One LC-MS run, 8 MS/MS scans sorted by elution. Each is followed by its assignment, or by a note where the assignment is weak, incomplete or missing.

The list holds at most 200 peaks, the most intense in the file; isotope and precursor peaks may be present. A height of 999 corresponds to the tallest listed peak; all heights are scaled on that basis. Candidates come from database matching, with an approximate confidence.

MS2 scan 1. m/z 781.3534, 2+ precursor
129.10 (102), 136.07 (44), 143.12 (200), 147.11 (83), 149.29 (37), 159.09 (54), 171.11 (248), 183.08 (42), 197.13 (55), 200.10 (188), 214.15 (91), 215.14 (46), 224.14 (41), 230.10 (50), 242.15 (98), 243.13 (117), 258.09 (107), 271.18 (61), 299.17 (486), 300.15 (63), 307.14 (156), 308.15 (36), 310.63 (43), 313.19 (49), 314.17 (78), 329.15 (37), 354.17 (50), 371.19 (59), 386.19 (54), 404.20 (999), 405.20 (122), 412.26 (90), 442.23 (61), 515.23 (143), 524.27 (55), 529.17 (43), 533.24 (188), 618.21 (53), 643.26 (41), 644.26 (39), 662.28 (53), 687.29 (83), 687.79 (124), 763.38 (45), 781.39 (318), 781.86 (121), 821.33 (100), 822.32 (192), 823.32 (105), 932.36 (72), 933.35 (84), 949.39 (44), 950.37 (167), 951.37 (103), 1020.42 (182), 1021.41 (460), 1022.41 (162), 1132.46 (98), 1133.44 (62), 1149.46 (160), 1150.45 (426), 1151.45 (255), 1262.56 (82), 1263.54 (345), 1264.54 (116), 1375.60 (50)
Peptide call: VAQLEAQC(cam)Q(deam)EPC(cam)K (high, 95%)
Modified residues: carbamidomethylation on C8, deamidation on Q9 and carbamidomethylation on C12 | Elemental formula: C63H104N18O24S2 | Calculated mass: 1560.6912 Da | Error: +0.7 ppm | Matched intensity: 80% | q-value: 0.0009 | Source protein: Fibrinogen gamma chain (FGG, P02679)
Annotation: {"129.10": "y1-H2O", "143.12": "a2", "147.11": "y1", "171.11": "b2", "200.10": "AQ internal", "214.15": "QL-CO internal", "215.14": "LE-CO internal", "230.10": "PC(cam)-CO internal", "242.15": "QL internal", "243.13": "LE internal", "258.09": "PC(cam) internal", "271.18": "a3", "299.17": "b3", "307.14": "y2", "313.19": "AQL internal", "314.17": "LEA internal", "329.15": "EAQ internal", "371.19": "QLE internal", "386.19": "y3-H2O", "404.20": "y3", "405.20": "y3 13C", "412.26": "b4", "442.23": "AQLE internal", "515.23": "y4-H2O", "524.27": "b5-NH3", "533.24": "y4", "662.28": "y5", "687.29": "y11-H2O^2+", "687.79": "y11-NH3^2+", "822.32": "y6", "823.32": "y6 13C", "932.36": "y7-H2O", "933.35": "y7-NH3", "950.37": "y7", "951.37": "y7 13C", "1021.41": "y8", "1022.41": "y8 13C", "1132.46": "y9-H2O", "1133.44": "y9-NH3", "1150.45": "y9", "1151.45": "y9 13C", "1263.54": "y10", "1264.54": "y10 13C"}

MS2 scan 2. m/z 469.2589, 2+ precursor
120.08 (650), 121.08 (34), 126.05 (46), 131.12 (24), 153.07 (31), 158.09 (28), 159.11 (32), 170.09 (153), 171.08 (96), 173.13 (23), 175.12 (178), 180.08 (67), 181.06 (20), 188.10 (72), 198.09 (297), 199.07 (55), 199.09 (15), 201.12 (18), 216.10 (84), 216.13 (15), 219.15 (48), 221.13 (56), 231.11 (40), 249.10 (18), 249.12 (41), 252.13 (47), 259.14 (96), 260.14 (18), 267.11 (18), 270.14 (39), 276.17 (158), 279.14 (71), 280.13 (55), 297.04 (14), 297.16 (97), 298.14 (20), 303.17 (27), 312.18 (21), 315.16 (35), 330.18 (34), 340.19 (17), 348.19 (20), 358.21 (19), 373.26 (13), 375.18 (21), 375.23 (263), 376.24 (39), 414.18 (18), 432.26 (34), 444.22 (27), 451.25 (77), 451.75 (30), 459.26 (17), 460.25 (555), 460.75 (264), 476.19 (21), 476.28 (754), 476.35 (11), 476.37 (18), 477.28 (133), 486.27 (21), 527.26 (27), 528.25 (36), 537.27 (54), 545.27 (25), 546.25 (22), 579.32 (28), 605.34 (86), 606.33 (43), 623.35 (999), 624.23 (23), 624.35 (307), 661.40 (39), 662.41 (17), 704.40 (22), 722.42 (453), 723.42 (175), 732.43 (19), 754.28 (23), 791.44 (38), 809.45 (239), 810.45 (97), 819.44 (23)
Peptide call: QSVFTVTR (very high, 99%)
Modified residues: none | Elemental formula: C41H68N12O13 | Calculated mass: 936.5029 Da | Error: +0.4 ppm | Matched intensity: 83% | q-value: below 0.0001 | Source protein: Complement C1q subcomponent subunit C (C1QC, P02747) | Specificity: one end was not made by the enzyme
Annotation: {"120.08": "immonium F", "121.08": "immonium F 13C", "158.09": "y1-NH3", "173.13": "TV-CO internal", "175.12": "y1", "188.10": "a2", "198.09": "b2-H2O", "199.07": "b2-NH3", "199.09": "b2-H2O 13C", "201.12": "TV internal", "216.10": "b2", "221.13": "FT-CO internal", "231.11": "FT-H2O internal", "249.12": "FT internal", "259.14": "y2-NH3", "260.14": "y2-NH3 13C", "276.17": "y2", "297.16": "b3-H2O", "298.14": "b3-NH3", "303.17": "y5-H2O^2+", "312.18": "y5^2+", "315.16": "b3", "330.18": "VFT-H2O internal", "348.19": "VFT internal", "358.21": "y3-NH3", "375.23": "y3", "376.24": "y3 13C", "444.22": "b4-H2O", "459.26": "y4-NH3", "460.25": "prec-H2O^2+", "460.75": "prec-H2O^2+ 13C", "476.28": "y4", "477.28": "y4 13C", "545.27": "b5-H2O", "546.25": "b5-NH3", "605.34": "y5-H2O", "606.33": "y5-NH3", "623.35": "y5", "624.35": "y5 13C", "704.40": "y6-H2O", "722.42": "y6", "723.42": "y6 13C", "791.44": "y7-H2O", "809.45": "y7", "810.45": "y7 13C"}

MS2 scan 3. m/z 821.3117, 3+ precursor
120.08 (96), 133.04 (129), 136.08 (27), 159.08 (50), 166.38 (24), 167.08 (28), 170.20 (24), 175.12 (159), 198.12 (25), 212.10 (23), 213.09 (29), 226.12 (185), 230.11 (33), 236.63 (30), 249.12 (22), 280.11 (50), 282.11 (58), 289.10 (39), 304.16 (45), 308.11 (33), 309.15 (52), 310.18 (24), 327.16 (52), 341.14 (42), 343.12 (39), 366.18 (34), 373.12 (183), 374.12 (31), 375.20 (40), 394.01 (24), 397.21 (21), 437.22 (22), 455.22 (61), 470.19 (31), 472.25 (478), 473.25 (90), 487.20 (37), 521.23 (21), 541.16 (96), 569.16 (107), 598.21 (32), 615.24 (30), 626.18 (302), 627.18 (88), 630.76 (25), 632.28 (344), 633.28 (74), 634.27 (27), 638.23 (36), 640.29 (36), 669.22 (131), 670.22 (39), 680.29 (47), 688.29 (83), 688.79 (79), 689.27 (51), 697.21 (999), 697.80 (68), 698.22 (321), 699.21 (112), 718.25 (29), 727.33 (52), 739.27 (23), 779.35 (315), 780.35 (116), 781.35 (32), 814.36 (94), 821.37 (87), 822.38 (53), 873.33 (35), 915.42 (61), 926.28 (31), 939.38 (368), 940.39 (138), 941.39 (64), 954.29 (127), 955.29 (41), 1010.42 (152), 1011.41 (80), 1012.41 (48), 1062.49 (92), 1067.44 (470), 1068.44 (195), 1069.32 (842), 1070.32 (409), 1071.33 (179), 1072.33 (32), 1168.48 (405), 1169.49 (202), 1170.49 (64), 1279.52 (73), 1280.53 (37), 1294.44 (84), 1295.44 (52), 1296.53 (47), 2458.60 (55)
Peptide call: C(cam)Q(-nh3)C(cam)HGAPC(cam)DPQTGAC(cam)FC(cam)PAER (low, 50%)
Annotation: {"120.08": "immonium F", "133.04": "a1", "159.08": "TG internal", "175.12": "y1", "198.12": "PQ-CO internal", "212.10": "QT-H2O internal", "213.09": "DP internal", "226.12": "PQ internal", "230.11": "QT internal", "236.63": "y4^2+", "280.11": "C(cam)F-CO internal", "289.10": "GAC(cam) internal", "304.16": "y2", "308.11": "C(cam)F internal", "309.15": "PQT-H2O internal", "327.16": "PQT internal", "341.14": "DPQ internal", "373.12": "PC(cam)D internal", "374.12": "PC(cam)D internal 13C", "375.20": "y3", "455.22": "y4-NH3", "470.19": "y7^2+", "472.25": "y4", "473.25": "y4 13C", "541.16": "a4", "569.16": "b4", "615.24": "y5-NH3", "626.18": "b5", "627.18": "b5 13C", "632.28": "y5", "633.28": "y5 13C", "669.22": "a6", "688.29": "y12-H2O^2+", "688.79": "y12-H2O^2+ 13C", "697.21": "b6", "698.22": "b6 13C", "718.25": "b13-NH3^2+", "779.35": "y6", "780.35": "y6 13C", "781.35": "y6 13C2", "939.38": "y7", "940.39": "y7 13C", "941.39": "y7 13C2", "954.29": "b8", "955.29": "b8 13C", "1010.42": "y8", "1067.44": "y9", "1068.44": "y9 13C", "1069.32": "b9", "1070.32": "b9 13C", "1071.33": "b9 13C2", "1072.33": "b9 13C3", "1168.48": "y10", "1169.49": "y10 13C", "1170.49": "y10 13C2", "1279.52": "y11-NH3", "1280.53": "y11-NH3 13C", "1294.44": "b11", "1295.44": "b11 13C", "1296.53": "y11"}

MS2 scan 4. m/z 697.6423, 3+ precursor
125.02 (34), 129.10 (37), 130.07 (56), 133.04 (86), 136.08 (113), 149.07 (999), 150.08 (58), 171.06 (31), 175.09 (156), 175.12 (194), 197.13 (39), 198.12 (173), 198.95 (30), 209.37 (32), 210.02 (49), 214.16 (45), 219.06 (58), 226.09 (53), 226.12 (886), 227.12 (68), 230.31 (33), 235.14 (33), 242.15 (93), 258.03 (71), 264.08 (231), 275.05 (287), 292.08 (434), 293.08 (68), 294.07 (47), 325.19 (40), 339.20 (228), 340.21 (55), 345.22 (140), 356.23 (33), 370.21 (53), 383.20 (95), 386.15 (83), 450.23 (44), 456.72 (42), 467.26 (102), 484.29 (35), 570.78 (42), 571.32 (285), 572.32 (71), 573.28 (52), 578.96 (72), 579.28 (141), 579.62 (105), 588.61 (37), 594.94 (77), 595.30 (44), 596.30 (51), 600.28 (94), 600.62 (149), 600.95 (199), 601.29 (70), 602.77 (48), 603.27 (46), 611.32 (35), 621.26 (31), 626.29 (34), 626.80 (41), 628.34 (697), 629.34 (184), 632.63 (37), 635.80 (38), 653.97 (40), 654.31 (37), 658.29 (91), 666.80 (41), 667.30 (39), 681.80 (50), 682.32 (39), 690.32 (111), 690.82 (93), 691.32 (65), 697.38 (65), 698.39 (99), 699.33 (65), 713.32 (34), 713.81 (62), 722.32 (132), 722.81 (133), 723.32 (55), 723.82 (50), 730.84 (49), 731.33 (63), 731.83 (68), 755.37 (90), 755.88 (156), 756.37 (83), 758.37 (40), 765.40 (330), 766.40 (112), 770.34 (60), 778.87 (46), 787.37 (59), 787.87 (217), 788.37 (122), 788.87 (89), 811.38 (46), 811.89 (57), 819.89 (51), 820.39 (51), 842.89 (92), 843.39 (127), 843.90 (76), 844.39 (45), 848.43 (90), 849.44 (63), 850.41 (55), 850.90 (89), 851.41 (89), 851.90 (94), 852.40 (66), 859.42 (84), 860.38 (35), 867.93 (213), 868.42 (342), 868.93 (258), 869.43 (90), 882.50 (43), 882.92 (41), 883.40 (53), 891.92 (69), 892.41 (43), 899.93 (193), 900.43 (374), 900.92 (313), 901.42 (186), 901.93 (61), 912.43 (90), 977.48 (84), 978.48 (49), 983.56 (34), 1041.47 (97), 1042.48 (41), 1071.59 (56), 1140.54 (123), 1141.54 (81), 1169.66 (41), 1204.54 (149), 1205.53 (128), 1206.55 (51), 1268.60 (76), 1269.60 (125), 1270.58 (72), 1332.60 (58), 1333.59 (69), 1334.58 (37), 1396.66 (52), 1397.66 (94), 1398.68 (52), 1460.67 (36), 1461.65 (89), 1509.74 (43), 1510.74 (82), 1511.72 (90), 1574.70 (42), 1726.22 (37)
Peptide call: MC(cam)PQLQ(deam)QYEM(ox)HGPEGLR (low, 55%); alternatively MC(cam)PQ(deam)LQQYEM(ox)HGPEGLR (very low, 35%); alternatively MC(cam)PQLQQ(deam)YEM(ox)HGPEGLR (very low, 10%)
The site of the modification is ambiguous.
Source protein: Alpha-2-macroglobulin (A2M, P01023)
Annotation (best match): {"133.04": "immonium C(cam)", "136.08": "immonium Y", "175.12": "y1", "264.08": "a2", "292.08": "b2", "293.08": "b2 13C", "339.20": "PQL internal", "340.21": "PQL internal 13C", "345.22": "y3", "383.20": "y7^2+", "386.15": "C(cam)PQ internal", "456.72": "y8^2+", "570.78": "y10-CH4SO^2+", "571.32": "y5", "572.32": "y5 13C", "596.30": "PQLQ(deam)Q internal", "600.62": "y15^3+", "600.95": "y15^3+ 13C", "601.29": "y15^3+ 13C2", "602.77": "y10^2+", "603.27": "y10^2+ 13C", "611.32": "y6-NH3", "628.34": "y6", "629.34": "y6 13C", "658.29": "y11-NH3^2+", "666.80": "y11^2+", "667.30": "y11^2+ 13C", "722.32": "y12-H2O^2+", "722.81": "y12-NH3^2+", "723.32": "y12-NH3^2+ 13C", "723.82": "y12-NH3^2+ 13C2", "731.33": "y12^2+", "765.40": "y7", "766.40": "y7 13C", "778.87": "y13-H2O^2+", "787.87": "y13^2+", "788.37": "y13^2+ 13C", "788.87": "y13^2+ 13C2", "842.89": "y14-H2O^2+", "843.39": "y14-NH3^2+", "843.90": "y14-NH3^2+ 13C", "848.43": "y8-CH4SO", "849.44": "y8-CH4SO 13C", "868.42": "y15-CH4SO^2+", "868.93": "y15-CH4SO^2+ 13C", "869.43": "y15-CH4SO^2+ 13C2", "891.92": "y15-NH3^2+", "900.43": "y15^2+", "900.92": "y15^2+ 13C", "901.42": "y15^2+ 13C2", "901.93": "y15^2+ 13C3", "912.43": "y8", "977.48": "y9-CH4SO", "978.48": "y9-CH4SO 13C", "1041.47": "y9", "1042.48": "y9 13C", "1140.54": "y10-CH4SO", "1141.54": "y10-CH4SO 13C", "1204.54": "y10", "1205.53": "y10 13C", "1268.60": "y11-CH4SO", "1332.60": "y11", "1461.65": "y12", "1574.70": "y13"}

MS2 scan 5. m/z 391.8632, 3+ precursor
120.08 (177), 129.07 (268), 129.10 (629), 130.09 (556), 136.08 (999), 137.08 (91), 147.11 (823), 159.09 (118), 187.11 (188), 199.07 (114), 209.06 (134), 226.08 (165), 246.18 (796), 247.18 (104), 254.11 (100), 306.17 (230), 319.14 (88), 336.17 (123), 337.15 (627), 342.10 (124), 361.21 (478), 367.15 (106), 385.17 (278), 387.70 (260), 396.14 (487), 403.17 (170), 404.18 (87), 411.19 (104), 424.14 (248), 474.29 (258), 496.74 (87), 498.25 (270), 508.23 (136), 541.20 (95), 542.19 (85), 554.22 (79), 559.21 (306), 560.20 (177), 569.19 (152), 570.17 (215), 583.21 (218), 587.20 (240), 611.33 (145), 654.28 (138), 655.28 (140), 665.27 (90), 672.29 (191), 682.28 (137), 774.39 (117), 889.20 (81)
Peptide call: ENGVYLIDVK with an aluminium ion in place of three protons (+23.958 Da); the site is not settled (high, 90%)
Source protein: Filamin-A (FLNA, P21333)
Annotation: {"129.10": "y1-H2O", "130.09": "y1-NH3", "136.08": "immonium Y", "137.08": "immonium Y 13C", "147.11": "y1", "226.08": "b2-H2O", "246.18": "y2", "247.18": "y2 13C", "306.17": "y5^2+", "367.15": "y3-H2O", "385.17": "y3", "387.70": "y6^2+", "498.25": "y4", "611.33": "y5", "774.39": "y6"}

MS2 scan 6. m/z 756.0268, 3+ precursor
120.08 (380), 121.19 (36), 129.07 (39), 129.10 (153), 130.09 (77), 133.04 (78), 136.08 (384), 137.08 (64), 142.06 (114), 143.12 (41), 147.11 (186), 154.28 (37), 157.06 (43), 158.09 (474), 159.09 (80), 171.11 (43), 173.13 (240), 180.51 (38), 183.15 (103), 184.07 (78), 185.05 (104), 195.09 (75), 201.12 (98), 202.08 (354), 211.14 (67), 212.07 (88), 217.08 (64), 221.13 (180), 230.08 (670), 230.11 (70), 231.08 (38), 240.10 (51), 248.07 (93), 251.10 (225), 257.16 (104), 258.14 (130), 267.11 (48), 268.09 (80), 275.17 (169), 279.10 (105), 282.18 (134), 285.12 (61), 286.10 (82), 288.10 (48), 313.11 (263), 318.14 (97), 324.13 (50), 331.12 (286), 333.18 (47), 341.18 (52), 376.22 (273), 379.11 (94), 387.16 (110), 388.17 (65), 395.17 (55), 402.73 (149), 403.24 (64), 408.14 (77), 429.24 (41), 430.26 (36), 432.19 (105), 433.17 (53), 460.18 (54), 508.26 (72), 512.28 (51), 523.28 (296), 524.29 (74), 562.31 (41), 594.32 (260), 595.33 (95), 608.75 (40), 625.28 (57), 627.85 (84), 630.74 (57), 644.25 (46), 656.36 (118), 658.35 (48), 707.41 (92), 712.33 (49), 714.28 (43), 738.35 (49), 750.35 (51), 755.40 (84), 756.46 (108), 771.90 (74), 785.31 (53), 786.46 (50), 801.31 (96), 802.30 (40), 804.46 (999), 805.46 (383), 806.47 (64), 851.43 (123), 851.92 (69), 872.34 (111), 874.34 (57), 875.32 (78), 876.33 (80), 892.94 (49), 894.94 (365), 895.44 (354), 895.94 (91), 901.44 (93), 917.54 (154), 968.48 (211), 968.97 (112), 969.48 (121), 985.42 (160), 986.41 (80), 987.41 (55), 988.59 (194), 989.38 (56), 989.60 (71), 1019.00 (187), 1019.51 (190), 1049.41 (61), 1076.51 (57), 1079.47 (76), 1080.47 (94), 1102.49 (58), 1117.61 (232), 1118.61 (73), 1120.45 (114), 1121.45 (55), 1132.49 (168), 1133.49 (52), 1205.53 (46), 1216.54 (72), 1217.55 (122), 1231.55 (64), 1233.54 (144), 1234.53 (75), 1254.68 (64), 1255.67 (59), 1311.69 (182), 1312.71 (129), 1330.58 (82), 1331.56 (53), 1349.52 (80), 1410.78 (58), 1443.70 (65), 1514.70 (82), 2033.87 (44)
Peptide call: (carb)-GETFSC(cam)MVGHEALPLAFTQK (moderate, 80%)
Annotation: {"120.08": "immonium F", "129.10": "y1-H2O", "130.09": "y1-NH3", "133.04": "immonium C(cam)", "147.11": "y1", "183.15": "LP-CO internal", "195.09": "GH internal", "202.08": "a2", "211.14": "LP internal", "212.07": "b2-H2O", "230.08": "b2", "231.08": "b2 13C", "248.07": "SC(cam) internal", "257.16": "y2-H2O", "258.14": "y2-NH3", "267.11": "HE internal", "275.17": "y2", "282.18": "ALP internal", "313.11": "b3-H2O", "324.13": "GHE internal", "331.12": "b3", "376.22": "y3", "379.11": "SC(cam)M internal", "395.17": "GHEA internal", "402.73": "y7^2+", "403.24": "y7^2+ 13C", "460.18": "b4-H2O", "523.28": "y4", "524.29": "y4 13C", "594.32": "y5", "595.33": "y5 13C", "627.85": "y11^2+", "630.74": "b11-H2O^2+", "656.36": "y12^2+", "658.35": "PLAFTQ internal", "707.41": "y6", "750.35": "prec-NH3^3+", "786.46": "y7-H2O", "804.46": "y7", "805.46": "y7 13C", "806.47": "y7 13C2", "851.43": "y15^2+", "894.94": "y16^2+", "895.44": "y16^2+ 13C", "895.94": "y16^2+ 13C2", "917.54": "y8", "968.48": "y17^2+", "988.59": "y9", "989.60": "y9 13C", "1019.00": "y18^2+", "1019.51": "y18^2+ 13C", "1117.61": "y10", "1254.68": "y11", "1311.69": "y12", "1349.52": "b12", "1410.78": "y13"}

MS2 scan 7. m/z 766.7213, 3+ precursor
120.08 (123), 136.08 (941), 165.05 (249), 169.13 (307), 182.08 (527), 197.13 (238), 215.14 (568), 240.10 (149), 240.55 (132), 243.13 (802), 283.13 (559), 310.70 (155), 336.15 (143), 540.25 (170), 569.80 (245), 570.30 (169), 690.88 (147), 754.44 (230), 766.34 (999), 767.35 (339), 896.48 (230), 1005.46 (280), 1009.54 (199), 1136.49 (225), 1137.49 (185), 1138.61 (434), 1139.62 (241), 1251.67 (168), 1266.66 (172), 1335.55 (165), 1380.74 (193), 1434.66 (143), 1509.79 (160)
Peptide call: LELELRPTGEIEQYSVSATY (high, 90%)
Modified residues: none | Elemental formula: C102H160N24O36 | Calculated mass: 2297.1427 Da | Error: -0.3 ppm | Matched intensity: 51% | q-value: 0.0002 | Source protein: Apolipoprotein B-100 (APOB, P04114) | Specificity: one end was not made by the enzyme
Annotation: {"136.08": "immonium Y", "182.08": "y1", "215.14": "a2", "243.13": "b2", "283.13": "y2", "336.15": "y3-H2O", "569.80": "b10^2+", "570.30": "b10^2+ 13C", "754.44": "b6", "1138.61": "b10", "1139.62": "b10 13C", "1380.74": "b12"}

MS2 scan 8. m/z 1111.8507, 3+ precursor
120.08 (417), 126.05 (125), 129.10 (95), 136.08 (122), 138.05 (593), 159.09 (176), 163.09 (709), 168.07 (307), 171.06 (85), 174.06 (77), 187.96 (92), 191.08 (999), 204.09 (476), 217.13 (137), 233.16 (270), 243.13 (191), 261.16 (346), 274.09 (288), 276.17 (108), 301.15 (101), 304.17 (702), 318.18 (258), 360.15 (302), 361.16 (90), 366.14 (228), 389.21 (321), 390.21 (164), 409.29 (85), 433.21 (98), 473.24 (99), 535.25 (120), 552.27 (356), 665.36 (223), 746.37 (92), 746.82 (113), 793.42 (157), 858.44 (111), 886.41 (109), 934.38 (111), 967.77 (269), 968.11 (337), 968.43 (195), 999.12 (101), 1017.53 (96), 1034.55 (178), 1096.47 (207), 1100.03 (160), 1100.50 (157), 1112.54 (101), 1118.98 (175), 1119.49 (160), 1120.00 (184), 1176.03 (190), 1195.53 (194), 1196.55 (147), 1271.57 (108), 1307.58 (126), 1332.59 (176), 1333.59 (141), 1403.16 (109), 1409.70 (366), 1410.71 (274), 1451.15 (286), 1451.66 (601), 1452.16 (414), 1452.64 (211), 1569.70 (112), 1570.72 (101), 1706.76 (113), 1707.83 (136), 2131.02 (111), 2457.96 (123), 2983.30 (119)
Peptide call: (carb)-FLEPFDIDDHQQVHC(cam)PYDQLQIYANGK (low, 40%)
Annotation: {"120.08": "immonium F", "129.10": "y1-H2O", "136.08": "immonium Y", "163.09": "a1", "191.08": "b1", "243.13": "LE internal", "276.17": "a2", "301.15": "y3-NH3", "304.17": "b2", "318.18": "y3", "360.15": "PFD internal", "361.16": "PFD internal 13C", "389.21": "y4", "433.21": "b3", "473.24": "PFDI internal", "535.25": "y5-NH3", "552.27": "y5", "665.36": "y6", "793.42": "y7", "967.77": "y24^3+", "968.11": "y24^3+ 13C", "1017.53": "y9-NH3", "1034.55": "y9", "1100.03": "y18^2+", "1271.57": "y21^2+", "1409.70": "y12", "1410.71": "y12 13C", "1451.15": "y24^2+", "1451.66": "y24^2+ 13C", "1452.16": "y24^2+ 13C2"}

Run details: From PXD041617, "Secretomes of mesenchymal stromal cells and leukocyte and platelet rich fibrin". Source organism: Homo sapiens. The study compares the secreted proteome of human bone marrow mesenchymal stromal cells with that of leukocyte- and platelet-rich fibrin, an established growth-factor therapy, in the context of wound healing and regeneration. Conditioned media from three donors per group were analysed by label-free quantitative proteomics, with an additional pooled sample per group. Sample conditions: material: L-PRF conditioned medium; extract: conditioned medium, 3 kDa ultrafiltration. Enzyme used for proteolysis: trypsin. MS instrument: LTQ Orbitrap Elite | fragmentation: HCD.